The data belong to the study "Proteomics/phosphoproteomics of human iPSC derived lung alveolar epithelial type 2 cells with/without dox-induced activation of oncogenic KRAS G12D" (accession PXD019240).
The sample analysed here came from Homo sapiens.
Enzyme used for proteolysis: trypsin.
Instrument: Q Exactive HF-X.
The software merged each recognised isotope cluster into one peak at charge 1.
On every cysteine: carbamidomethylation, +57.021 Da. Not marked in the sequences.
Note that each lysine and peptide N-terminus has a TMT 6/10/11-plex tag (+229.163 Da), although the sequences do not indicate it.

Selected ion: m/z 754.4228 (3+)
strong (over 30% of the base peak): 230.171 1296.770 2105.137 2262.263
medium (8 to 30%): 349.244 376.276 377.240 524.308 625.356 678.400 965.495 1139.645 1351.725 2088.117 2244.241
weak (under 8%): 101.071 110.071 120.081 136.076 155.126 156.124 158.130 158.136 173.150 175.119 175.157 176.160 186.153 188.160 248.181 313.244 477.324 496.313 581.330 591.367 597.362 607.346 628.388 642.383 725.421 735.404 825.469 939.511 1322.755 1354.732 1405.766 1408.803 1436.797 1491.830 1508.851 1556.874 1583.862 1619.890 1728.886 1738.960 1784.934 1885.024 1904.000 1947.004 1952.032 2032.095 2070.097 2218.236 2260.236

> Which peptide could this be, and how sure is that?
1. FFTQPDKNFSNTK	0.99

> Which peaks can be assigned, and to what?
intact tag = 230.171, y7 = 1296.770, b1 = 377.240, a1 = 349.244, b2 = 524.308, b6 = 965.495, b3 = 625.356, y4 = 678.400, y1 = 376.276, y12 = 1885.024, y2 = 477.324, y6 = 939.511, y5 = 825.469, immonium F = 120.081, y3 = 591.367, y9 = 1508.851, a2 = 496.313, b8 = 1436.797, b7 = 1322.755, y10-NH3 = 1619.890, b11 = 1784.934, y9-NH3 = 1491.830, b4-H2O = 735.404, immonium Q = 101.071, a3 = 597.362, b9 = 1583.862, a8 = 1408.803, b3-H2O = 607.346

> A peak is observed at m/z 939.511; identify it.
Peak at m/z 939.511, assigned y6: the last 6 residues (NFSNTK), charge 1+.

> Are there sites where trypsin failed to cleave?
1, on the C-terminal side of K7.

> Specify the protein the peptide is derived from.
Sister chromatid cohesion protein PDS5 homolog B (PDS5B, Q9NTI5), residues 1097 to 1109.

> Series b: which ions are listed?
b1, b2, b3, b6, b7, b8, b9 and b11.